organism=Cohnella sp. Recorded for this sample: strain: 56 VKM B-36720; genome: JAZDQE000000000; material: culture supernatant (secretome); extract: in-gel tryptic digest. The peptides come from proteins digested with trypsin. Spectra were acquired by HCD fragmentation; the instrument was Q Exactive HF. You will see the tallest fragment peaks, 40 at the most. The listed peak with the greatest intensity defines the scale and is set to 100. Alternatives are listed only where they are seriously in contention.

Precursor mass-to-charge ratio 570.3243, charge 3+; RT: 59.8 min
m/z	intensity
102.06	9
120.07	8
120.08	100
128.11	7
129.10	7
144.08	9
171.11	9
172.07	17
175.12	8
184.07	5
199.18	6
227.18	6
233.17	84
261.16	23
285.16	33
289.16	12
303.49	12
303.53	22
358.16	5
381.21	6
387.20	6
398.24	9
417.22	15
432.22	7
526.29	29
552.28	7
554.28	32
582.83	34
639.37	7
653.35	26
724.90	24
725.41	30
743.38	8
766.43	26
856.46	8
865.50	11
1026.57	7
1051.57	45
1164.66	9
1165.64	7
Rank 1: FLGNILGEVLVHQGGR, almost certain
Monoisotopic mass: 1707.9420 Da; Mass error: +5.3 ppm; Bond coverage: 11 of 15; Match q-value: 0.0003
What each peak is: imm. E 102.06, imm. F 120.08, LG internal 171.11, GN internal 172.07, y1 175.12, IL-28 internal 199.18, IL internal 227.18, a2 233.17, b2 261.16, LGN internal 285.16, y3 289.16, LGNI internal 398.24, y4 417.22, b4 432.22, y10(2+) 526.29, y5 554.28, y11(2+) 582.83, y12(2+) 639.37, y6 653.35, y14(2+) 724.90, y14(2+) iso1 725.41, y7 766.43, y8 865.50, y10 1051.57, y11 1164.66